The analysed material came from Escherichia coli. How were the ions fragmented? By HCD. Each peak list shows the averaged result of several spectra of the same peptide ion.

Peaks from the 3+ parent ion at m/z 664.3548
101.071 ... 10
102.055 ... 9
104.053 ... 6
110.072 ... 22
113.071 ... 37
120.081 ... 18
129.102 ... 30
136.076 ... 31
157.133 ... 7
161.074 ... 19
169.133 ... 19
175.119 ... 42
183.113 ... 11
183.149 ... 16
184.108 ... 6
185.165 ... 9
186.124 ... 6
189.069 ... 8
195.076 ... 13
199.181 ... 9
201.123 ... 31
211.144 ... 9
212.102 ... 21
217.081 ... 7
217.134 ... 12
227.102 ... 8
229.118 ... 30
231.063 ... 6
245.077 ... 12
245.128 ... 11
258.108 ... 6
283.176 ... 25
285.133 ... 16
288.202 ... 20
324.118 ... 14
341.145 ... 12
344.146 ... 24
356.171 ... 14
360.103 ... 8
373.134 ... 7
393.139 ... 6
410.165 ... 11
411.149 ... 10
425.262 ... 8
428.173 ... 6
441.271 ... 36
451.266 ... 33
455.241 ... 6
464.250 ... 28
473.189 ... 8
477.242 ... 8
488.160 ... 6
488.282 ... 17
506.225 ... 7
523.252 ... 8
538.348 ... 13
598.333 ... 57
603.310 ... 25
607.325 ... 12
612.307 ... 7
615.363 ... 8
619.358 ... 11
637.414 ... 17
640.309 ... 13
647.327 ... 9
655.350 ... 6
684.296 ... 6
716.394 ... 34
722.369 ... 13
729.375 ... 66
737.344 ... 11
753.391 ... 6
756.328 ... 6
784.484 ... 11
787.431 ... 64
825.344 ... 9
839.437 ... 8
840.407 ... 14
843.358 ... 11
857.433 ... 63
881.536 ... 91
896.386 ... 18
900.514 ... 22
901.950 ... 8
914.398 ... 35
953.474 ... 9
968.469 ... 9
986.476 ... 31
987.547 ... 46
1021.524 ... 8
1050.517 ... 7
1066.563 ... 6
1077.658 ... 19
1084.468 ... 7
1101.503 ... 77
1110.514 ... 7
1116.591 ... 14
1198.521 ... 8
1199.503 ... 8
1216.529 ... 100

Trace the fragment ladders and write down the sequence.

From precursor m/z 664.3548 and charge 3+, the neutral mass comes to 1990.043 Da.

The y-ion series, read from the C-terminus, with a start of 19.018 (water plus a proton):
y1 175.119: +156.101 = R
y2 288.202: +113.083 = L/I
y3 425.262: +137.060 = H
y4 538.348: +113.086 = L/I
y5 637.414: +99.066 = V
y6 784.484: +147.070 = F
y7 881.536: +97.052 = P
y9 1077.658: +196.122 = possibly P + V (order not shown)
Between the last y ion and the whole peptide (MH+): 913.39 = a gap that this step does not resolve

The b ladder begins at 1.007 (a proton) and is read from the N-terminus:
b2 285.133: +284.126 = possibly F + H (order not shown)
b3 356.171: +71.038 = A
b4 455.241: +99.070 = V
b 756.328: +301.087 = possibly D + W (order not shown)
b 843.358: +87.030 = S
b 914.398: +71.040 = A
b 1110.514: +196.116 = possibly P + V (order not shown)

Putting the steps together: [284.126]AV[301.087]SA[196.116]PFVLHLR. This is not a full sequence. L is written for L/I.

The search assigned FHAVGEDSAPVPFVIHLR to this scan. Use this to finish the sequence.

- FH: calculated 284.127, observed 284.126
- GED: calculated 301.091, observed 301.087
- PV: calculated 196.121, observed 196.116
Calculated mass 1990.042 Da; observed 1990.043 Da.

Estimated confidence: 0.99
Peaks accounted for:
102.055 imm. E
110.072 imm. H
120.081 imm. F
175.119 y1
285.133 b2
288.202 y2
356.171 b3
425.262 y3
441.271 y7²⁺
455.241 b4
506.225 b10²⁺
538.348 y4
637.414 y5
756.328 b7
784.484 y6
825.344 b8-H2O
843.358 b8
881.536 y7
896.386 b9-H2O
914.398 b9
1077.658 y9
1110.514 b11